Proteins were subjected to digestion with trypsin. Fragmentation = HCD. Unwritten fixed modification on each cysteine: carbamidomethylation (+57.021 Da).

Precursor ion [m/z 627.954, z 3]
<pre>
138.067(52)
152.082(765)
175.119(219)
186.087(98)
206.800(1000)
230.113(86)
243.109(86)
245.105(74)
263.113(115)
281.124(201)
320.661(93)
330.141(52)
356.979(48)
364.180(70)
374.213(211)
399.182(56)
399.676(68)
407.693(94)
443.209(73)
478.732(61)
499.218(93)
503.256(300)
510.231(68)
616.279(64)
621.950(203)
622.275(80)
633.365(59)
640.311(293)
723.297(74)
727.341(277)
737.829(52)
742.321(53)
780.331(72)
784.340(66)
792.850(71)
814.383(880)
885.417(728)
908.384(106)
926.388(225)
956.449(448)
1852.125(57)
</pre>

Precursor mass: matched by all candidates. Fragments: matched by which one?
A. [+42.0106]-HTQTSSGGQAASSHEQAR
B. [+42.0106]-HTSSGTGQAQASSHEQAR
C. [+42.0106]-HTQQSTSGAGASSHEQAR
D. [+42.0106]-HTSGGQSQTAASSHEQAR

[+42.0106]-HTQTSSGGQAASSHEQAR, listed as A. Matched b and y ions: 18 for A, 14 for B, 13 for C and 16 for D.

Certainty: 0.99
Fragment annotation:
152.082 a1
175.119 y1
186.087 internal GQ
230.113 internal TQ
243.109 internal GGQ
263.113 b2-H2O
281.124 b2
320.661 y5^2
330.141 internal SGGQ
364.180 y6^2
374.213 y3
399.182 y7-NH3^2
399.676 b8^2
407.693 y7^2
443.209 y8^2
478.732 y9^2
499.218 b10^2
503.256 y4
510.231 b4
621.950 p-H2O^3
622.275 p-NH3^3
640.311 y5
723.297 b7-H2O
727.341 y6
780.331 b8-H2O
792.850 y16-NH3^2
814.383 y7
885.417 y8
908.384 b9-H2O
926.388 b9
956.449 y9